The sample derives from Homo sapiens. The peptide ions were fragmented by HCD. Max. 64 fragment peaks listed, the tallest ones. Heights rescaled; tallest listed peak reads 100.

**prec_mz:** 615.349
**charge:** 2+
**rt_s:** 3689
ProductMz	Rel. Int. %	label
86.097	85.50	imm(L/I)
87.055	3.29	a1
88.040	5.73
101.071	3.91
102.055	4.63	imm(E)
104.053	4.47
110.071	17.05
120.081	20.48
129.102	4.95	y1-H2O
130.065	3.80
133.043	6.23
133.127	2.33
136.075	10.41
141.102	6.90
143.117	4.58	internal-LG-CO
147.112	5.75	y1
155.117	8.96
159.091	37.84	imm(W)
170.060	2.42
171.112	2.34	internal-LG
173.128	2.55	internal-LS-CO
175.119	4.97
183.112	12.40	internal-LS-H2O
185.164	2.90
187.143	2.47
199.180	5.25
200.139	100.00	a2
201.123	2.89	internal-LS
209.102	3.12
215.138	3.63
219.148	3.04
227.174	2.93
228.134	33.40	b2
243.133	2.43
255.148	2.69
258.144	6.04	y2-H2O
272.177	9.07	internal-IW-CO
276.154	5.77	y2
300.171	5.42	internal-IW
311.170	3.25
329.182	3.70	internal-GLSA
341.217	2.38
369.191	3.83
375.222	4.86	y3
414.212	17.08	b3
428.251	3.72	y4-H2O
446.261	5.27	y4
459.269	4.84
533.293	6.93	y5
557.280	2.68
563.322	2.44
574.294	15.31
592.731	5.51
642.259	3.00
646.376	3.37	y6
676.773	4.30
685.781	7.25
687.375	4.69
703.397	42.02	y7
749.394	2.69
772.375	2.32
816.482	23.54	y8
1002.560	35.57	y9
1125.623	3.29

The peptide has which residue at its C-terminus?
That is lysine (K).

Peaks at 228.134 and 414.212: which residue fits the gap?
The difference is 186.078, which corresponds to tryptophan (W), residue mass 186.079.

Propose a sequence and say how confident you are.
NIWLGLSAVEK - 99%

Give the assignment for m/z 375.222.
The ion y3 accounts for m/z 375.222: the last 3 residues (VEK), charge 1+.